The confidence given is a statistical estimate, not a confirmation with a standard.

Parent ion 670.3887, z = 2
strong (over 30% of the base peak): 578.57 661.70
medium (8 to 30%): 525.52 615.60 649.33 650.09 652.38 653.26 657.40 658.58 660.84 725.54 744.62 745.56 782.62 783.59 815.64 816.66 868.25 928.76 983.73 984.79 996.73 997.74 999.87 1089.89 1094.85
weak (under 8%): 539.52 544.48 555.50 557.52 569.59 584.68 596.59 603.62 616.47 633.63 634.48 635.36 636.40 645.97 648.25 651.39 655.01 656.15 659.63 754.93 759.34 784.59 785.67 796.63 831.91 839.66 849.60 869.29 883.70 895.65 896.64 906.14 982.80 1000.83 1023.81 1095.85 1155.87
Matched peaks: y5 544.48 | y6 +A 615.60 | y7 +E 744.62 | y8 +A 815.64 | y9 +L 928.76 | y10 +A 999.87 | b6 525.52 | b7 +A 596.59 | b8 +E 725.54 | b9 +A 796.63 | b11 +NL 1023.81 | b12 +A 1094.85 | y10-NH3 982.80 | b7-H2O 578.57 | precursor-H2O++ 661.70 | y6 isotope 616.47 | y7 isotope 745.56 | y8 isotope 816.66 | y10 isotope 1000.83
Best match: AVGLALAEANLAAR
How sure: 0.99
Mods: none | Chemical formula: C58H102N18O18 | Matched intensity: 44% | Backbone bonds with an ion: 8 of 13 | Order not fixed by the main ion series: A1-L4, N10-L11, A13-R14

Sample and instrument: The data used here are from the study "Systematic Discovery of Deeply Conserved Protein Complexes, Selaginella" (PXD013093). The biological source of the sample is Selaginella moellendorffii. Recorded for this sample: run type: fraction series; material: green tissue; extract: native protein extract, size exclusion chromatography; fraction: SEC fraction 20. The peptides come from proteins digested with trypsin. Instrument used: Orbitrap Fusion Lumos. Fragment m/z values are accurate only to about 0.5.